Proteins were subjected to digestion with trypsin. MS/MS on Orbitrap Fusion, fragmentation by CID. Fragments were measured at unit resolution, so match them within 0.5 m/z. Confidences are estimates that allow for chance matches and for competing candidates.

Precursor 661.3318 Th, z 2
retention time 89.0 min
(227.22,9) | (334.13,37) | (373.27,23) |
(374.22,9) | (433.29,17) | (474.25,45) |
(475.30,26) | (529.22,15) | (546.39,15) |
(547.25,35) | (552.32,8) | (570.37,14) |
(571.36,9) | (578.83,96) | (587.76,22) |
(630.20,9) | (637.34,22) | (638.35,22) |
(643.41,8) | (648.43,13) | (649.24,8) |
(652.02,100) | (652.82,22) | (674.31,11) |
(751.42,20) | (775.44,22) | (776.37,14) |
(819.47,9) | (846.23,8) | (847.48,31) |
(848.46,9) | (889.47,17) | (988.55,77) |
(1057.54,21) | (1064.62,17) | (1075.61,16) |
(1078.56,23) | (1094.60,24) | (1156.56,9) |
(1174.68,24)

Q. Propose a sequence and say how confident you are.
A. FAADAATQIVSVE
Posterior probability: 0.95

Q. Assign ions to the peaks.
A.
ion	m/z
y3	334.13
y4	433.29
y5	546.39
y6	674.31
y7	775.44
b6	547.25
b7	648.43
b9	889.47
b10	988.55
b11	1075.61
b6-18	529.22
b11-18	1057.54
b12-18 or y12-18	1156.56
y12 or b12	1174.68
prec-18^2+	652.02

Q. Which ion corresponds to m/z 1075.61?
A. The peak at m/z 1075.61 is the ion b11, which here means the first 11 residues (FAADAATQIVS), charge 1+.

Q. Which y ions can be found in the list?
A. y3, y4, y5, y6 and y7.

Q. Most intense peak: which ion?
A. Ion: prec-18^2+. m/z: 652.02. Corresponds to the whole peptide after loss of water.